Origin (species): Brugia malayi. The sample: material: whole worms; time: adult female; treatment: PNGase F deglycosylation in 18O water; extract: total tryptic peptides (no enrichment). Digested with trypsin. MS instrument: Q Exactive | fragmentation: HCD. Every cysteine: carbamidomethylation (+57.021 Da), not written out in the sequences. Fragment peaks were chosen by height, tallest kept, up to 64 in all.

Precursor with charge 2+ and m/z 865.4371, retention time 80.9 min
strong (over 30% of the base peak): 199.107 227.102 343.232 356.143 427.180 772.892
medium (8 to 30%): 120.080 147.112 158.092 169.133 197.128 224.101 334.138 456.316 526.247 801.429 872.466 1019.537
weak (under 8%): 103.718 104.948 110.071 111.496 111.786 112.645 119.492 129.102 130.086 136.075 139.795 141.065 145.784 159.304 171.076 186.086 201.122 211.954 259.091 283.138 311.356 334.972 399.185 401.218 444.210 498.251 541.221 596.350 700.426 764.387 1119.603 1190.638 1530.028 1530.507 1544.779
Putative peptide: NAPEEAVFADTEIPVK
ID confidence: very strong
Calculated mass: 1728.8570 Da
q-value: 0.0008
Source protein: Bm8701 (Bm8701, A0A0H5S1Y9)
Location: 171-186
Species: Brugia malayi
Precursor neutral mass: 1728.860 Da
Peak labels: immonium F at 120.080, y1-H2O at 129.102, y1-NH3 at 130.086, y1 at 147.112, a2 at 158.092, PV-CO internal at 169.133, b2 at 186.086, PV internal at 197.128, PE-CO internal at 199.107, PE internal at 227.102, EE internal at 259.091, b3 at 283.138, FAD internal at 334.138, y3 at 343.232, PEE internal at 356.143, APEE internal at 427.180, y4 at 456.316, PEEAV internal at 526.247, b5 at 541.221, y14-NH3(2+) at 764.387, y14(2+) at 772.892, y7 at 801.429, y8 at 872.466, y9 at 1019.537, y14 at 1544.779